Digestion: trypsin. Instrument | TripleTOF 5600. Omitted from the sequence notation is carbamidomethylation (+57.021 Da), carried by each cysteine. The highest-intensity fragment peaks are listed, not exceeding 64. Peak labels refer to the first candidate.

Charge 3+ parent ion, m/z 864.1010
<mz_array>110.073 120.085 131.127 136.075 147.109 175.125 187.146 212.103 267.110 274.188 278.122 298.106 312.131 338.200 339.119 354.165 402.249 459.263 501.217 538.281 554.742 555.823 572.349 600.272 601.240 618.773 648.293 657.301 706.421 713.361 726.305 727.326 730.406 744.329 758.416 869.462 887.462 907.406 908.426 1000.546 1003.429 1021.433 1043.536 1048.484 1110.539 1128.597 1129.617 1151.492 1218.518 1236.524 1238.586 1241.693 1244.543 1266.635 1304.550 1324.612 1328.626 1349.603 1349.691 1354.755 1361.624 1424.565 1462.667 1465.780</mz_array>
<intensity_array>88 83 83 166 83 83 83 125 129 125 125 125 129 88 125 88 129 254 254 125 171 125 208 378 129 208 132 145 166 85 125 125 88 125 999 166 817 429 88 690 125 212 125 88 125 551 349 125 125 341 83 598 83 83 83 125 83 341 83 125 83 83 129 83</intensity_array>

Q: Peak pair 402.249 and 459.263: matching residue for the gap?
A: The two peaks differ by 57.014; this matches glycine (G), residue mass 57.021.

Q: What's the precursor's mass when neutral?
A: With 1.00728 as the proton mass, (m/z − 1.00728) × 3 = 2589.281 Da.

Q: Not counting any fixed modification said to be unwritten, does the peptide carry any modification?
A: No, nothing to report.

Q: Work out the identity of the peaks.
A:
immonium H	110.073
immonium Y	136.075
internal HE	267.110
y2	274.188
y3	402.249
y4	459.263
b4	501.217
b10(2+)	554.742
y5	572.349
b5	600.272
b11(2+)	618.773
b7	744.329
y7	758.416
y8-H2O	869.462
y8	887.462
b8	907.406
b16-NH3(2+)	908.426
y9	1000.546
b9-H2O	1003.429
b9	1021.433
y10	1128.597
b11-H2O	1218.518
b11	1236.524
y11	1241.693
b12	1349.603
y12	1354.755
b13	1462.667
y13-NH3	1465.780

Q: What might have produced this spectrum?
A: YAHEVSGYNSQILQLEGELGQVR
Estimated confidence: 99%

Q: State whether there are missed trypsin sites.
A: The peptide contains none.

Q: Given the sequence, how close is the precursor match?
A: Calculation gives m/z 864.1014, hence an error of -0.4 ppm.

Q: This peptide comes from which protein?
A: Zgc:92380 (A0A8C2HVR3), residues 309 to 331 (other genes whose proteins hold it: 8).

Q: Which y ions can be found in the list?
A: y2, y3, y4, y5, y7, y8, y9, y10, y11 and y12.